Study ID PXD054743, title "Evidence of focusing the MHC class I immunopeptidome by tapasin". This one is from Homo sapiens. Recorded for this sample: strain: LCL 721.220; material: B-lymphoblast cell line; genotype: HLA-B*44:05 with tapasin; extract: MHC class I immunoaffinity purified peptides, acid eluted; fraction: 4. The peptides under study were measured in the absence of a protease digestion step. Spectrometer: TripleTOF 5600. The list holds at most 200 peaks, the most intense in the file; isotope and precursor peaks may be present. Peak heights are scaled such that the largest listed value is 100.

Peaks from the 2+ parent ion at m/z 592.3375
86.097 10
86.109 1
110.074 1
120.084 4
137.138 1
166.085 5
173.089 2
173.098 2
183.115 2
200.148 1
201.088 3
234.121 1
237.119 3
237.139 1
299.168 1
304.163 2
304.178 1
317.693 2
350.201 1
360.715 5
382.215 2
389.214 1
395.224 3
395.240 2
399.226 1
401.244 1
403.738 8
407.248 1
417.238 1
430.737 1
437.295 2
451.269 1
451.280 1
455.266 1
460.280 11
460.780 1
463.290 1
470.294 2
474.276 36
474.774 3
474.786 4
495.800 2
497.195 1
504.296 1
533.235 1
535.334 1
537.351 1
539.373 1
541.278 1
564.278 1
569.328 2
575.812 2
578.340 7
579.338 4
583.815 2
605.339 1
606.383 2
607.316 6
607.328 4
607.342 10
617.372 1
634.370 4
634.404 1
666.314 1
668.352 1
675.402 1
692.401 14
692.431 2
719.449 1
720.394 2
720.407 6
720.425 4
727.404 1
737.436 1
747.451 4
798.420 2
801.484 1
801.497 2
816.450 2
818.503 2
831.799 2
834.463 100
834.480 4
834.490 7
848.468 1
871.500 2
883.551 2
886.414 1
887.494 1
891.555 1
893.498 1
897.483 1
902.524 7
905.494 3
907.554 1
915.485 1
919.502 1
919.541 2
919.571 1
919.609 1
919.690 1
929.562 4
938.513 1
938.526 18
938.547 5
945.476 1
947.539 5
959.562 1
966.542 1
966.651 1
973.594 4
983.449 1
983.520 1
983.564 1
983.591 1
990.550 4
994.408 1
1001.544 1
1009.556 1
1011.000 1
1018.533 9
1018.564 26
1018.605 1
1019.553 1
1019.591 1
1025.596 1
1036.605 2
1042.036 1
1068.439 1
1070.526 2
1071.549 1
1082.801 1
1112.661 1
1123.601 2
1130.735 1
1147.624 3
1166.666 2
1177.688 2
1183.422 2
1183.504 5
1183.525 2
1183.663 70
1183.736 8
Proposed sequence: AELRHLNLAF - 99%
PTMs: none
Chemical formula: C54H86N16O14
Monoisotopic mass: 1182.6509 Da
Mass error: +8.0 ppm
Intensity explained: 40%
Bonds covered: 6 of 9
Protein match: Transforming growth factor beta activator LRRC33 (NRROS, Q86YC3)
Position in protein: 205-214
Organism: Homo sapiens
Residues whose order the peaks leave open: A1-E2, L3-H5
Assignments: y1 = 166.085; y2 = 237.119; y3 = 350.201; y8 = 983.564; b2 = 201.088; b5 = 607.328; b5 2+ = 304.163; b6 = 720.407; b6 2+ = 360.715; b7 = 834.463; b8 = 947.539; b8 2+ = 474.276; b9 = 1018.564; y8-NH3 = 966.542; b7-H2O = 816.450; b9-NH3 = 1001.544; a2 = 173.089; a8 = 919.541; precursor-NH3 2+ = 583.815; internal-NLA = 299.168; internal-LRH = 407.248; immonium L/I = 86.097; immonium H = 110.074; b8 2+ iso1 = 474.774